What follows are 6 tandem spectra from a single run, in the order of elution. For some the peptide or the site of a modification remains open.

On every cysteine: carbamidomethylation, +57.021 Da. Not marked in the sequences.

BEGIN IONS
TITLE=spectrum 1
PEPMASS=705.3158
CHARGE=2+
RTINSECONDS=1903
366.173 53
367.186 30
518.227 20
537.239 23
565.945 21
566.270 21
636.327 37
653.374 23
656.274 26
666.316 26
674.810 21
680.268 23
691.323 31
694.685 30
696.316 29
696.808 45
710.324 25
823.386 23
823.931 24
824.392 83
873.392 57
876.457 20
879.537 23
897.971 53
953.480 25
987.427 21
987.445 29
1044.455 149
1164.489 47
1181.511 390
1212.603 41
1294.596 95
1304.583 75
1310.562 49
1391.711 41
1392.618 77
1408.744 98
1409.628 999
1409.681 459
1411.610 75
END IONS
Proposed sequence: DIHGNYYQ(deam)WGR (0.90)
PTMs: deamidation on Q8 | Matched intensity: 56% | Neutral mass: 1408.617 Da
Annotation:
b3	366.173
b5	537.239
p-18^2	696.316
p-17^2	696.808
y5	710.324
y6	873.392
y7	987.427
y8	1044.455
y9-17	1164.489
y9	1181.511
y10	1294.596
p	1409.628

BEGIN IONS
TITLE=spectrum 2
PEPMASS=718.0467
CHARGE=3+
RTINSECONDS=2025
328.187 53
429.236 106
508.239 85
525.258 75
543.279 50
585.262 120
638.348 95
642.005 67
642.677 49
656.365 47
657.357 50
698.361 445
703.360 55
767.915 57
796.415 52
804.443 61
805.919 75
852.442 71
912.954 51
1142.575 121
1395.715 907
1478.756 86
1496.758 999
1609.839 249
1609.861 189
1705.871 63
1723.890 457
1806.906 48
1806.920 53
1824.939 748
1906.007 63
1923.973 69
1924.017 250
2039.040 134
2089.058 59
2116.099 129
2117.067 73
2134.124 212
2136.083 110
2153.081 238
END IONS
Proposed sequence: LDVTNLTPGVHAVHIHEKGD (0.90)
PTMs: none | Matched intensity: 76% | Protein: Superoxide dismutase family protein (D1631_03185, A0A3M7TDQ3) | Organism: Chryseobacterium nematophagum | Neutral mass: 2151.118 Da
Annotation:
b3	328.187
b4	429.236
b5-18	525.258
b5	543.279
y5	585.262
b6-18	638.348
y18^3	642.005
b6	656.365
y13^2	698.361
y15-18^2	796.415
y10	1142.575
y13	1395.715
y14-18	1478.756
y14	1496.758
y15	1609.839
y16-18	1705.871
y16	1723.890
y17-18	1806.920
y17	1824.939
y18-18	1906.007
y18	1924.017
y19	2039.040

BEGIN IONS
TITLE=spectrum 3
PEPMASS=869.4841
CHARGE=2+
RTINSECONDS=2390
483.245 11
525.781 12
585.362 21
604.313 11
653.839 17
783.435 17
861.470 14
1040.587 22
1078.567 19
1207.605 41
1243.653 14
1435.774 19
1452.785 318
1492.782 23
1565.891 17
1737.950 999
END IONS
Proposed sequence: ATIPISDQGRNPIEVK (0.90)
PTMs: none | Matched intensity: 89% | Neutral mass: 1736.954 Da
Annotation:
y5	585.362
y14^2	783.435
y9	1040.587
y13	1452.785
b14	1492.782
p	1737.950

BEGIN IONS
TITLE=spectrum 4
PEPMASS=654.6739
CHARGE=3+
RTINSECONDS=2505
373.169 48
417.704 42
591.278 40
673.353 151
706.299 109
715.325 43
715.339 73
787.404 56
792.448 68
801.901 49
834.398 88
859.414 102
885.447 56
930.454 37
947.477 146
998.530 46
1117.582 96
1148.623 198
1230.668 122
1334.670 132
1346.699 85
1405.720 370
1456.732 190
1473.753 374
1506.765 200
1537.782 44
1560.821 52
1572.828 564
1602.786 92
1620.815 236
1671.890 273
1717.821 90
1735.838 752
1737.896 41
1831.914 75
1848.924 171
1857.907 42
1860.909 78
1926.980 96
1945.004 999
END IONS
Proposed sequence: LLDNTAADQLN(deam)FSNLRR (0.50) or LLDNTAADQ(deam)LNFSNLRR (0.40)
Protein: T9SS C-terminal target domain-containing protein (D1632_04700, A0A3M7LCL1) | Organism: Chryseobacterium nematophagum | Neutral mass: 1961.000 Da
Annotation (top candidate):
y6	792.448
y14-18^2	801.901
y15-18^2	859.414
b16-18^2	885.447
y9	1148.623
y11	1334.670
y12	1405.720
y13	1506.765
y14-18	1602.786
y14	1620.815
y15-18	1717.821
y15	1735.838
y16	1848.924

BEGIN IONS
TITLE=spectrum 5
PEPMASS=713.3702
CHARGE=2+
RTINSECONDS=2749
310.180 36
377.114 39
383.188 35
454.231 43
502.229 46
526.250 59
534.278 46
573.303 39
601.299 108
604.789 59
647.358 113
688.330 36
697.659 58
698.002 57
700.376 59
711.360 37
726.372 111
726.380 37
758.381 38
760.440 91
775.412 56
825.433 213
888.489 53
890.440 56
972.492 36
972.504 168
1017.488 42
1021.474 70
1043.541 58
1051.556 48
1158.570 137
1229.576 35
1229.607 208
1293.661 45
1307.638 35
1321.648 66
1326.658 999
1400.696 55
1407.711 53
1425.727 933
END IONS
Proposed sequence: VPADAFVSLTDYK (0.99)
PTMs: none | Matched intensity: 71% | Neutral mass: 1424.726 Da
Annotation:
y2	310.180
b4	383.188
b5	454.231
int. PADAF	502.229
y4	526.250
a6	573.303
b6	601.299
y6	726.372
y7	825.433
y8	972.504
y9	1043.541
y10	1158.570
y11	1229.607
y12	1326.658
p	1425.727

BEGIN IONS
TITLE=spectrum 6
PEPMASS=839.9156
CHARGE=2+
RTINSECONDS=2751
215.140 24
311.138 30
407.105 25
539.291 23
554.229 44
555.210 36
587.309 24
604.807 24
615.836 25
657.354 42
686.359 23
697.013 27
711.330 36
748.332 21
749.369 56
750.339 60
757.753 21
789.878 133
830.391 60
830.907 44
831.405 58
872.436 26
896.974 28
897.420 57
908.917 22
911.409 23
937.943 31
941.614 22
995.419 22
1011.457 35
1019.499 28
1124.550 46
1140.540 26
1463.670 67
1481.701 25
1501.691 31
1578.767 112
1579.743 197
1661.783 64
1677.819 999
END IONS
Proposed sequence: none found
Neutral mass: 1677.817 Da

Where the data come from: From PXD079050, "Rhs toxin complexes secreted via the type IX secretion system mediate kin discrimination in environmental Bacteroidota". The sample was taken from Chryseobacterium nematophagum. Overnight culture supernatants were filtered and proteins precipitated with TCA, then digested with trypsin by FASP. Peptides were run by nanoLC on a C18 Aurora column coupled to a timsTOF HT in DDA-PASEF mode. Conditions of this sample: material: culture supernatant (secreted proteins); genotype: wild type; time: overnight culture; extract: TCA precipitation. The digesting enzyme was trypsin. Data were collected on timsTOF HT.